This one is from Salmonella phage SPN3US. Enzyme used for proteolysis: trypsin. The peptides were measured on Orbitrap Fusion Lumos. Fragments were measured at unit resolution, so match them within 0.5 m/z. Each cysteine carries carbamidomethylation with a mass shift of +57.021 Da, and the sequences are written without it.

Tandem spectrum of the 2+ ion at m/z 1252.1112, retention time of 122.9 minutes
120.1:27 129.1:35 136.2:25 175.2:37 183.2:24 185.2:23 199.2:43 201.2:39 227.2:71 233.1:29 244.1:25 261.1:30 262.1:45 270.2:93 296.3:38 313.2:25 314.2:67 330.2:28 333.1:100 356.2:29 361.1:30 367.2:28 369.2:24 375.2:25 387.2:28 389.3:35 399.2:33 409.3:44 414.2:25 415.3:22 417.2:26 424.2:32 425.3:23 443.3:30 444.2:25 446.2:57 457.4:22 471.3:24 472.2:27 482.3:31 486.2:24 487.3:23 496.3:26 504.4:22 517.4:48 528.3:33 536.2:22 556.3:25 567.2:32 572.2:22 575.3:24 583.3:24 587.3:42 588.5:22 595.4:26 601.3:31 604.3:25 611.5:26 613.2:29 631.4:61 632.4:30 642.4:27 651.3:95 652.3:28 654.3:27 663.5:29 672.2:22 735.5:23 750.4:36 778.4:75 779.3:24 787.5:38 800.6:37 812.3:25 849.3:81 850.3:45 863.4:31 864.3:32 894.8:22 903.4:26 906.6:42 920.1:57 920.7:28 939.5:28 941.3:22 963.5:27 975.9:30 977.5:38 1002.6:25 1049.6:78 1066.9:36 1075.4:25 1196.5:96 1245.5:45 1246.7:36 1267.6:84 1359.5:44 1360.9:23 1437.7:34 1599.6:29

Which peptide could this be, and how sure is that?
* GVLFNSGEFDGLAFEAAFNAIADK [0.98]

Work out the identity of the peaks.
{"120.1": "immonium F", "129.1": "a2", "244.1": "y2-H2O", "262.1": "y2", "270.2": "b3", "333.1": "y3", "389.3": "a4", "399.2": "b4-H2O", "417.2": "b4", "446.2": "y4", "517.4": "y5", "601.3": "b6-NH3", "631.4": "y6", "632.4": "y6 13C", "778.4": "y7", "779.3": "y7 13C", "849.3": "y8", "850.3": "y8 13C", "903.4": "y9-NH3", "1049.6": "y10", "1196.5": "y11", "1267.6": "y12", "1437.7": "y14"}

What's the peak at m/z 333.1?
You are looking at y3 at m/z 333.1, which corresponds to the last 3 residues (ADK), charge 1+.

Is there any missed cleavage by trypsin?
Zero.